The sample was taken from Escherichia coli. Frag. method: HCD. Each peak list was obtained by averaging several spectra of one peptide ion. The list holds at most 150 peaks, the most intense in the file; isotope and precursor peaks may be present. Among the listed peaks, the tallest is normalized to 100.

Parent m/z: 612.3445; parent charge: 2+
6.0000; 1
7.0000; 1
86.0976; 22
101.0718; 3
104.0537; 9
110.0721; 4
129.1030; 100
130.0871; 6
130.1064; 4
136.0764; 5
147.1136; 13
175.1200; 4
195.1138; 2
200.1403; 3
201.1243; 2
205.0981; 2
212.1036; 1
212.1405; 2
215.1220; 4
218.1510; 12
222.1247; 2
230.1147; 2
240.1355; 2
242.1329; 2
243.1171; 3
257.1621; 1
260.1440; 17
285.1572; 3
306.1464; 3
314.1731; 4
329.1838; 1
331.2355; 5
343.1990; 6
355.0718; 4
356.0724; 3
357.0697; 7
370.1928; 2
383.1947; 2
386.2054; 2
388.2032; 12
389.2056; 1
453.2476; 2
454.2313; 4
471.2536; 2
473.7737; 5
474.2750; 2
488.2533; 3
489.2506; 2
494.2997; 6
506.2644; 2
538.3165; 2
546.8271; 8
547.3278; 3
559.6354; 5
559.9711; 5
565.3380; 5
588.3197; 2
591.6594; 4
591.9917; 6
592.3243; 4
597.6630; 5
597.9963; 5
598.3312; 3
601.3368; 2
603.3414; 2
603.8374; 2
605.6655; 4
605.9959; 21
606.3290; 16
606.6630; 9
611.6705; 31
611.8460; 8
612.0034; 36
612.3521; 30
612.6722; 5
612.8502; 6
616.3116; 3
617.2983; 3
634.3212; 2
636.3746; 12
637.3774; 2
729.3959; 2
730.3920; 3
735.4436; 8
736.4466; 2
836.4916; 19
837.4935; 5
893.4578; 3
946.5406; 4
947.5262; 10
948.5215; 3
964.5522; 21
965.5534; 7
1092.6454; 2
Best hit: MKQTVAAYIAK (firm, 99%)
Bonds covered: 10 of 10 | Source protein: Pyruvate dehydrogenase [ubiquinone] (poxB, P07003) | Position in protein: 1-11 | Stretches of unproven order: none
Peak identities:
86.0976 → imm L/I
101.0718 → imm Q
104.0537 → imm M
129.1030 → y1-H2O
130.0871 → y1-NH3
130.1064 → y1-H2O isotope
136.0764 → imm Y
147.1136 → y1
200.1403 → y2-H2O
201.1243 → y2-NH3
212.1036 → int(QT-H2O)
218.1510 → y2
230.1147 → int(QT)
242.1329 → b2-H2O
243.1171 → b2-NH3
257.1621 → int(KQ)
260.1440 → b2
306.1464 → int(AAY)
329.1838 → int(QTV)
331.2355 → y3
343.1990 → int(TVAA)
370.1928 → b3-H2O
388.2032 → b3
389.2056 → b3 isotope
473.7737 → y9-H2O 2+
474.2750 → y9-H2O 2+ isotope
489.2506 → b4
494.2997 → y4
538.3165 → y10-NH3 2+
546.8271 → y10 2+
547.3278 → y10 2+ isotope
565.3380 → y5
588.3197 → b5
603.3414 → prec-H2O 2+
603.8374 → prec-H2O 2+ isotope
612.3521 → prec 2+
612.8502 → prec 2+ isotope
636.3746 → y6
637.3774 → y6 isotope
730.3920 → b7
735.4436 → y7
736.4466 → y7 isotope
836.4916 → y8
837.4935 → y8 isotope
893.4578 → b8
946.5406 → y9-H2O
947.5262 → y9-NH3
948.5215 → y9-NH3 isotope
964.5522 → y9
965.5534 → y9 isotope
1092.6454 → y10